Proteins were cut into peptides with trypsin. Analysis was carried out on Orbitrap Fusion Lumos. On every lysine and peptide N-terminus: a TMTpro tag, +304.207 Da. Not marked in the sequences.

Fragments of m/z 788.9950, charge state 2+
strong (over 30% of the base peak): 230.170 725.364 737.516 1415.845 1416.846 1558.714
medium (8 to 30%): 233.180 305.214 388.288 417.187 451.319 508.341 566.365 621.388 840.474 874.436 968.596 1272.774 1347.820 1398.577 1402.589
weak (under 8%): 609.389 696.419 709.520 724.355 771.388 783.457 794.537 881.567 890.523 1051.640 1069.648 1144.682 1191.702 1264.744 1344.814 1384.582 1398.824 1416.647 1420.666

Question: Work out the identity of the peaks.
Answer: y1 +K 451.319, y2 +G 508.341, y3 +T 609.389, y4 +S 696.419, y5 +S 783.457, y6 +G 840.474, b1 +K 737.516, b2 +G 794.537, b3 +S 881.567, b4 +S 968.596, b5 +T 1069.648, b5-H2O 1051.640, a1 709.520, tag ion 305.214

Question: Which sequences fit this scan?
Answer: {"KGSSTGK": "99%"}

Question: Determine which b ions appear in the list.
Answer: b1, b2, b3, b4 and b5.

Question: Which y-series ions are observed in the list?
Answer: y1, y2, y3, y4, y5 and y6.

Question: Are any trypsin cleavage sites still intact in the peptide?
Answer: The sequence shows 1: after K1.

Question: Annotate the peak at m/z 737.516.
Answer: m/z 737.516 is assigned as b1, that is, the first residue (K), charge 1+.